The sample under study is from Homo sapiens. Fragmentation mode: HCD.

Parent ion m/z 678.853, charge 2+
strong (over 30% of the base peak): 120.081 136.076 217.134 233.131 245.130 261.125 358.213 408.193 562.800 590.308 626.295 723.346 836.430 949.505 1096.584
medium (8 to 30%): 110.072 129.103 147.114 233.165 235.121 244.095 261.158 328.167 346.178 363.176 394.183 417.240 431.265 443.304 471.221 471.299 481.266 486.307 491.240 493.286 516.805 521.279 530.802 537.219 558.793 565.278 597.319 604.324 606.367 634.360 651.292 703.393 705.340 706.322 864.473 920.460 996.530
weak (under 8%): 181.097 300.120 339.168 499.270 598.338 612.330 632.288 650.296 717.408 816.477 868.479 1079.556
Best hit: YPFILPHQQVD
Posterior probability: 0.99
Runners-up: nothing close
Mods: none
Elemental formula: C65H93N15O17
Monoisotopic mass: 1355.6874 Da
Share of listed intensity explained: 71%
Measured neutral mass: 1355.691 Da
Peak annotations:
| m/z | ion |
|---|---|
| 723.35 | y6 |
| 245.13 | internal PF |
| 136.08 | Imm-Y |
| 836.43 | y7 |
| 233.13 | a2 |
| 358.21 | internal PFI |
| 261.13 | b2 |
| 408.19 | b3 |
| 217.13 | internal PF-CO |
| 1096.58 | y9 |
| 120.08 | Imm-F |
| 949.51 | y8 |
| 562.80 | b9++ |
| 626.30 | y5 |
| 590.31 | internal PHQQV |
| 235.12 | internal PH |
| 597.32 | y10++ |
| 493.29 | a4 |
| 471.30 | internal PFIL |
| 521.28 | b4 |
| 491.24 | internal PHQQ |
| 706.32 | y6-NH3 |
| 705.34 | y6-H2O |
| 606.37 | a5 |
| 634.36 | b5 |
| 471.22 | y4-H2O |
| 394.18 | internal HQQ |
| 110.07 | Imm-H |
| 996.53 | b8 |
| 868.48 | b7 |
| 612.33 | b10++ |
| 1079.56 | y9-NH3 |